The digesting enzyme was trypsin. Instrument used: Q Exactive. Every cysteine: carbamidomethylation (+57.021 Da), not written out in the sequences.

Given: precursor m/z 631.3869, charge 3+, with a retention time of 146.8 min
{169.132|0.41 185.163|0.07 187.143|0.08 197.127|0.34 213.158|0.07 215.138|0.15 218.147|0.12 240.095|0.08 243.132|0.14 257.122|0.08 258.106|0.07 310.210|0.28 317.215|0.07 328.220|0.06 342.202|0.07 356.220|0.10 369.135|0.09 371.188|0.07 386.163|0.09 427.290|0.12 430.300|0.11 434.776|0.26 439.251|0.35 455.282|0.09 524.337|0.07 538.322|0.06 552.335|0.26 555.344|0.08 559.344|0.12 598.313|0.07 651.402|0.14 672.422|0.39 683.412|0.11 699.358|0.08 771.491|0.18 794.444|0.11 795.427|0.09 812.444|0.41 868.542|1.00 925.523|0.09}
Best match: ITLVQQELVPVLELVAK
How sure: 99%
Competing matches: n/a
Chemical formula: C88H154N20O25
Calculated mass: 1891.1394 Da
Share of listed intensity explained: 88%
Cleavages seen: 14 of 16
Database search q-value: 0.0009
Order taken from the database: I1-T2, A16-K17
Peak labels:
218.147: y2
317.215: y3
430.300: y4
559.344: y5
672.422: y6
771.491: y7
868.542: y8
434.776: y8^2+
215.138: b2
328.220: b3
427.290: b4
555.344: b5
683.412: b6
812.444: b7
925.523: b8
197.127: b2-H2O
310.210: b3-H2O
538.322: b5-NH3
794.444: b7-H2O
795.427: b7-NH3
187.143: a2
185.163: internal LV-CO
213.158: internal LV
240.095: internal QE-H2O
243.132: internal EL
257.122: internal QQ
258.106: internal QE
342.202: internal ELV
371.188: internal QEL
386.163: internal QQE
439.251: internal ELVP
455.282: internal VLEL
552.335: internal PVLEL
651.402: internal PVLELV